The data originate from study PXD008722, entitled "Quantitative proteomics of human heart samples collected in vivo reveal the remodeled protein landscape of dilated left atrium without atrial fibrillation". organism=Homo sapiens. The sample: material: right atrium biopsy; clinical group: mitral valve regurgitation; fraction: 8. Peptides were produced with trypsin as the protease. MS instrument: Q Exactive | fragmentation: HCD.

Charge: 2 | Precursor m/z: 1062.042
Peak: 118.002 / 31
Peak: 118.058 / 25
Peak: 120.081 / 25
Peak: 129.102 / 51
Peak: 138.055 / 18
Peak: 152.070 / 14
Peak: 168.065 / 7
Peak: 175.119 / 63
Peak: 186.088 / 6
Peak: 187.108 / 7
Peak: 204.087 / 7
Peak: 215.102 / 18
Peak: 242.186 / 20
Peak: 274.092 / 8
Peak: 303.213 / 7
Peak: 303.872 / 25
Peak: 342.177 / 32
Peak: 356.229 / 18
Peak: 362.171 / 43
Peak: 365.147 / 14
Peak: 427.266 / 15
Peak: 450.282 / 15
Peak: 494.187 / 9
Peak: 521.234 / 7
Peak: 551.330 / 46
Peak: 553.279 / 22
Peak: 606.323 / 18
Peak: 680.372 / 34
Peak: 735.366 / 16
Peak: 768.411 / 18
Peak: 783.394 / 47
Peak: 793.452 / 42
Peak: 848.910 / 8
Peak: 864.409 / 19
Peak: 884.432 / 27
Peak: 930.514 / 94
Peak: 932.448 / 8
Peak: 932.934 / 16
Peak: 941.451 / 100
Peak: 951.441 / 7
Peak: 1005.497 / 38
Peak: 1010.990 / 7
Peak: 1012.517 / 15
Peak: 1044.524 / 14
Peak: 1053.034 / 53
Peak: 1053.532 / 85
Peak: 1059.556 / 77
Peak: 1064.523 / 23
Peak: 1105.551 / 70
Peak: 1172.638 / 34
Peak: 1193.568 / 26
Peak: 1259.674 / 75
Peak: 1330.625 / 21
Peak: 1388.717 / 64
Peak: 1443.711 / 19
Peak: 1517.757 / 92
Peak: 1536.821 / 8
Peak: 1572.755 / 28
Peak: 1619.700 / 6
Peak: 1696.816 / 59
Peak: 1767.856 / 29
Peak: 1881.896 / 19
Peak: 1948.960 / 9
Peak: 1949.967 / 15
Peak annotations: -
Possible sequences: not identified
Neutral mass: 2122.069 Da